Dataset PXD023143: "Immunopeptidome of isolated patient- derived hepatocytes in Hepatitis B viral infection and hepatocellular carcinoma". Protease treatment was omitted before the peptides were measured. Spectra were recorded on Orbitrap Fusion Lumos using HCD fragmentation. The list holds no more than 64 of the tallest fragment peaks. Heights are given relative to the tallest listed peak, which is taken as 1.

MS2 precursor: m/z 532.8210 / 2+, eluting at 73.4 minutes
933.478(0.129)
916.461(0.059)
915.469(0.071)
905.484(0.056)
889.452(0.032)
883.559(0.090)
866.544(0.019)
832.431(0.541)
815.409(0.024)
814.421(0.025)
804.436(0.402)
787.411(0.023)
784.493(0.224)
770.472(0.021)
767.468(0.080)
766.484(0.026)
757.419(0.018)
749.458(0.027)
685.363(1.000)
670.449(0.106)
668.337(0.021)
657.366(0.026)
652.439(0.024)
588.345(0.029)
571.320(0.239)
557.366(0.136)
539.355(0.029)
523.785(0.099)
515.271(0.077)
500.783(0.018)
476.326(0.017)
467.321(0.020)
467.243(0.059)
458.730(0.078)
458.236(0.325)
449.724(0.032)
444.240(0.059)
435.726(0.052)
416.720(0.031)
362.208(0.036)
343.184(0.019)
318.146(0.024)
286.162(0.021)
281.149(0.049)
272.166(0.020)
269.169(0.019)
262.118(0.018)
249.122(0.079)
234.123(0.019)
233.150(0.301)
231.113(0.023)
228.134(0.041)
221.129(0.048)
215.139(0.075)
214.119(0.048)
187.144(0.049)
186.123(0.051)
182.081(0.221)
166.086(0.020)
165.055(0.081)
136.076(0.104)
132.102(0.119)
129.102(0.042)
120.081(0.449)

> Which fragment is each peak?
182.081: y1, 281.149: y2, 557.366: b5, 670.449: b6, 784.493: b7, 883.559: b8, 539.355: b5-H2O, 652.439: b6-H2O, 766.484: b7-H2O, 767.468: b7-NH3, 136.076: imm. Y

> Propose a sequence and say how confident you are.
1) KTLTLINVY: 0.99
Likely also present: RVSDINFTL (2+, m/z 532.79): 132.102: y1, 233.150: y2, 458.236: b4, 571.320: b5, 685.363: b6, 832.431: b7, 933.478: b8